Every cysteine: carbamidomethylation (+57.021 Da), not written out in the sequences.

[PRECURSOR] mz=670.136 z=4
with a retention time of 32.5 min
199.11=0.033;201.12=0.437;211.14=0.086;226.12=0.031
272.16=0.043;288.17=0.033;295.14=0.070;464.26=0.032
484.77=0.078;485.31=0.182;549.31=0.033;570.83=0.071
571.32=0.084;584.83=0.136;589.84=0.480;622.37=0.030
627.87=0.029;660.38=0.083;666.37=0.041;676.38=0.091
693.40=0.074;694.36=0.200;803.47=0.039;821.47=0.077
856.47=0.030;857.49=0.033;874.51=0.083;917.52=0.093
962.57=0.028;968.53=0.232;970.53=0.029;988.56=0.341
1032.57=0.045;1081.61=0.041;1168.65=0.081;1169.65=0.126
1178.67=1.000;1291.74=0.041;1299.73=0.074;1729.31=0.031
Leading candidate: SLAGLAPHITLNPTIPLFQAHPQLK 0.90
Modifications: none
Calculated mass: 2676.5115 Da
Matched intensity: 65%
Bond coverage: 9 of 24
Protein: CCR4-NOT transcription complex subunit 1 (CNOT1, A5YKK6)
Residues: 1366-1390
Taxon: Homo sapiens
Precursor neutral mass: 2676.515 Da
Peak assignments: PT internal (199.11) | b2 (201.12) | IP internal (211.14) | PQ internal (226.12) | b3 (272.16) | y8(2+) (484.77) | y4 (485.31) | y10(2+) (589.84) | y5 (622.37) | y6-NH3 (676.38) | y6 (693.40) | PLFQAH internal (694.36) | y7 (821.47) | y8 (968.53) | y9 (1081.61) | y10 (1178.67)

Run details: In terms of species, the sample is from Homo sapiens. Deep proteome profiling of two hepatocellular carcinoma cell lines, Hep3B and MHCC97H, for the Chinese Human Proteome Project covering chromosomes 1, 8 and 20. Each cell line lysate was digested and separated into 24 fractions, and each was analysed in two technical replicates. The sample: run type: fraction series; strain: Hep3B; material: cells; health: hepatocellular carcinoma; method: Q Exactive, data-dependent LC-MS/MS; fraction: fraction 21. The peptide ions were fragmented by HCD.